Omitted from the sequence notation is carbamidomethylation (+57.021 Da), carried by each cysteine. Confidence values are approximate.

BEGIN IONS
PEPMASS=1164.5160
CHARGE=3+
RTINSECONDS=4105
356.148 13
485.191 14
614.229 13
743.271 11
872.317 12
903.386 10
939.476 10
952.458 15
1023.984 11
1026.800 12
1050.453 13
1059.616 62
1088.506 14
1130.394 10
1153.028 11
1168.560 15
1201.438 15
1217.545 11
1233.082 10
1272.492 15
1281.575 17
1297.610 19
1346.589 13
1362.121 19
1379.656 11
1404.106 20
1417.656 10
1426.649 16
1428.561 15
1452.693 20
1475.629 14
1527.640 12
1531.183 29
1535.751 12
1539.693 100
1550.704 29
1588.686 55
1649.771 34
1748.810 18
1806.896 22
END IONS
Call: TTIPEEEEEEEEAAGVVVEEELFHQQGT(ph)PR
Confidence: 99%
Could also be: n/a
Chemical formula: C145H224N37O61P | Precursor error: -1.1 ppm | Cleavages seen: 10 of 29 | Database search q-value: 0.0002 | Source protein: Lamin-B1 (LMNB1, P20700) | Protein positions: 548-577 | Order taken from the database: T1-I3, P4-E5, A13-V16, V17-L22, H24-R30
Annotated peaks:
1539.693  y27-H3PO4^2
1588.686  y27^2
1806.896  y16-H3PO4
1452.693  y12-H3PO4
1297.610  y23-H3PO4^2
1362.121  y24-H3PO4^2
1748.810  y14
1426.649  y25-H3PO4^2
952.458  y8-H3PO4
1168.560  y21-H3PO4^2
1475.629  y25^2
485.191  PEEE internal
1088.506  y19^2
356.148  PEE internal
614.229  PEEEE internal
1346.589  y23^2
1050.453  y8
743.271  PEEEEE internal
1217.545  y21^2
1153.028  y20^2
1023.984  y18^2
1233.082  y22-H3PO4^2
939.476  y17-H3PO4^2
903.386  y7

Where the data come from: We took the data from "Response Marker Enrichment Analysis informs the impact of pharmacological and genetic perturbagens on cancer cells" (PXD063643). Material from Homo sapiens was analysed. Recorded for this sample: strain: P31/FUJ; material: acute myeloid leukaemia cell line cells; health: acute myeloid leukaemia; extract: phosphopeptide enrichment (TiO2). Digested with trypsin. Recorded on Q Exactive.